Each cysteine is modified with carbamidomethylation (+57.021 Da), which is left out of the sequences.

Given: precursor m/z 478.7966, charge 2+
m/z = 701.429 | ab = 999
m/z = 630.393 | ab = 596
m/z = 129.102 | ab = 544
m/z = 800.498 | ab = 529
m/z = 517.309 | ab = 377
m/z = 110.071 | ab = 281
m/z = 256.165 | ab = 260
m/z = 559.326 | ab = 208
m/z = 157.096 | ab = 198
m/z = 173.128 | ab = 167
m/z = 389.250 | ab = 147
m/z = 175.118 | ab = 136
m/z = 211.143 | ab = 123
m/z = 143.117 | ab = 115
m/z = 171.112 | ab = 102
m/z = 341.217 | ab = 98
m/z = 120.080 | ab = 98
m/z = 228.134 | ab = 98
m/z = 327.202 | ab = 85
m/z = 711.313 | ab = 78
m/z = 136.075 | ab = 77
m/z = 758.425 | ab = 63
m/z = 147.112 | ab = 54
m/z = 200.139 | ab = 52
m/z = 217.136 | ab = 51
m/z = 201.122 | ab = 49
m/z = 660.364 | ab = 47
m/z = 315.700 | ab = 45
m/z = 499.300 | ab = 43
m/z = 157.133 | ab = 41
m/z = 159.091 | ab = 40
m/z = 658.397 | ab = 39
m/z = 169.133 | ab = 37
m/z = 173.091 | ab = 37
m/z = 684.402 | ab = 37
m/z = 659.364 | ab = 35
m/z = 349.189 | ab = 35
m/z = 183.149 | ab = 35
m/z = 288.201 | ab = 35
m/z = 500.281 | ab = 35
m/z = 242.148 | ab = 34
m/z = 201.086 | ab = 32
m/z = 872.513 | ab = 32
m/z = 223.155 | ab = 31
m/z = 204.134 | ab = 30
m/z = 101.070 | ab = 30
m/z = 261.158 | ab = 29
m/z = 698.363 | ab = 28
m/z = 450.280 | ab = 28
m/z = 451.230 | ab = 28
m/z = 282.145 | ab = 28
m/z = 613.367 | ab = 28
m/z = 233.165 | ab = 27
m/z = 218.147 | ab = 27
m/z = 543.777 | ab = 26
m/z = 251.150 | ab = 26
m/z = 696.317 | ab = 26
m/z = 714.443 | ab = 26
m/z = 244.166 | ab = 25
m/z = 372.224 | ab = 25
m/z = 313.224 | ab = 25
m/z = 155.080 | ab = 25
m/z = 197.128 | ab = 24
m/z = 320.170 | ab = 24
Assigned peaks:
  175.118 y1 +R
  288.201 y2 +L
  389.250 y3 +T
  517.309 y4 +Q
  630.393 y5 +L
  315.700 y5++
  701.429 y6 +A
  800.498 y7 +V
  157.096 b2 +GV
  256.165 b3 +V
  327.202 b4 +A
  372.224 y3-NH3
  499.300 y4-H2O
  500.281 y4-NH3
  613.367 y5-NH3
  684.402 y6-NH3
  129.102 a2
  143.117 internal-VA-CO
  171.112 internal-VA
  242.148 internal-LQ
  101.070 imm. Q
Rank 1: GVVALQTLR
Probability: 0.99
Runners-up: none
Chemical formula: C42H77N13O12; Share of listed intensity explained: 65%; Bonds covered: 7 of 8; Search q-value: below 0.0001; From protein: Calcium-independent phospholipase A2-gamma (PNPLA8, Q9NP80); Position in protein: 454-462; Taxon: Homo sapiens

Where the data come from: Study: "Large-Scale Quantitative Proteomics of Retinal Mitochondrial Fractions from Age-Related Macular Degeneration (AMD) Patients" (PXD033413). Species sampled: Homo sapiens. Digested with trypsin. The instrument in this experiment was Orbitrap Fusion Lumos.